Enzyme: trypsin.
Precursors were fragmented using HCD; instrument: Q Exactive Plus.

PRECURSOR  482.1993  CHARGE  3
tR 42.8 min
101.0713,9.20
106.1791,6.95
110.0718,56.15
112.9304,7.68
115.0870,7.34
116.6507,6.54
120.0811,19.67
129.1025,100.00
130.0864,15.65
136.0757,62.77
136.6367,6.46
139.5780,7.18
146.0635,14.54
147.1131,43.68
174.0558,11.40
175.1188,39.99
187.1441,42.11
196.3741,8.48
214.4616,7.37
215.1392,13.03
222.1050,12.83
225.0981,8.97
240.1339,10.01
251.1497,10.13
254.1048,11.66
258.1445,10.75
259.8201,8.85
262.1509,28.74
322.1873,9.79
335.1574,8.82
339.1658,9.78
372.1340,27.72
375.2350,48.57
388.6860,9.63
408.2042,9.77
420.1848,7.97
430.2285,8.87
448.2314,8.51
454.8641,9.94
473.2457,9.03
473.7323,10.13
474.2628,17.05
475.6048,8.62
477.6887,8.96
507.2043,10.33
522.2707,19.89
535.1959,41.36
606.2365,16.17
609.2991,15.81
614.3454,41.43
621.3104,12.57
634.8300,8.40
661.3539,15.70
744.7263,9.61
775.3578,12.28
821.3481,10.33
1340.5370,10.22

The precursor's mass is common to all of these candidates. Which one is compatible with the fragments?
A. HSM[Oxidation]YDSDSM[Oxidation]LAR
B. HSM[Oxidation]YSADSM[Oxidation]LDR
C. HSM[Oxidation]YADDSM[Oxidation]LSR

C
The number of matched b and y ions is 4 for A, 4 for B and 10 for C.

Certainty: secure, 99%
Fragment annotation: 175.1188 is y1 +R | 262.1509 is y2 +S | 375.2350 is y3 +L | 522.2707 is y4 +M[Oxidation] | 609.2991 is y5 +S | 420.1848 is y7 2+ +DD | 225.0981 is b2 +HS | 372.1340 is b3 +M[Oxidation] | 535.1959 is b4 +Y | 606.2365 is b5 +A | 775.3578 is y7-CH4SO | 821.3481 is y7-H2O | 507.2043 is a4 | 110.0718 is imm(H) | 136.0757 is imm(Y)